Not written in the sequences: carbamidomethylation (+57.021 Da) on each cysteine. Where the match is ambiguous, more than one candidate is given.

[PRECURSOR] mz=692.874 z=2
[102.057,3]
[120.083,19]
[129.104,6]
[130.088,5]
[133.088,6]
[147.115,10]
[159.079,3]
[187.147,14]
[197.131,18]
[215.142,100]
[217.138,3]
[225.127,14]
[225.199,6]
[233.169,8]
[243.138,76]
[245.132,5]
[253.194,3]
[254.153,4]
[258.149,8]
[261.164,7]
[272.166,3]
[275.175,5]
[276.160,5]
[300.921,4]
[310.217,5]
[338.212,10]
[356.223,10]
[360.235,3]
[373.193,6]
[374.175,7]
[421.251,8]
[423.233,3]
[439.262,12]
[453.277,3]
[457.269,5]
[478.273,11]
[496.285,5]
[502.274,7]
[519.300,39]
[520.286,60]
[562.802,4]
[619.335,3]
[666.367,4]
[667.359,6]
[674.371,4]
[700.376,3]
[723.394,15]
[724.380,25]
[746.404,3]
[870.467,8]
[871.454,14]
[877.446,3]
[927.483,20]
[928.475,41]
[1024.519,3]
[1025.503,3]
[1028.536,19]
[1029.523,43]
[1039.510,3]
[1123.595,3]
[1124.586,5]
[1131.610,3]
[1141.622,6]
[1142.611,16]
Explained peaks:
102.057,a1
120.083,imm F
129.104,y1-H2O
130.088,y1-NH3
147.115,y1
159.079,int TG
215.142,a2
217.138,int FP-CO
225.127,b2-H2O
243.138,b2
245.132,int FP
254.153,int LTG-H2O
258.149,y2-H2O
272.166,int LTG
276.160,y2
338.212,b3-H2O
356.223,b3
374.175,int PFQ[+0.9840]
423.233,y3
439.262,b4-H2O
457.269,b4
496.285,b5-H2O
502.274,y4-H2O
520.286,y4
562.802,y10-H2O++
667.359,y5
700.376,b7-H2O
724.380,y6
871.454,y7
928.475,y8
1029.523,y9
1142.611,y10
Best match: ELLTGFGFPFQ[+0.9840]K
ID confidence: near certain
Explained intensity: 68%
Protein: Large ribosomal subunit protein uL5 (rplE, A0A1D2KUG4)
Measured neutral mass: 1383.733 Da

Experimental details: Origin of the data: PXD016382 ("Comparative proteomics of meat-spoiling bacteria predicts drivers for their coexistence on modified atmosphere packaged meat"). Conditions of this sample: material: bacterial cells; medium: meat simulation medium; time: exponential growth phase. The enzyme used for digestion was trypsin. Instrument: Q Exactive HF-X; fragmentation: HCD.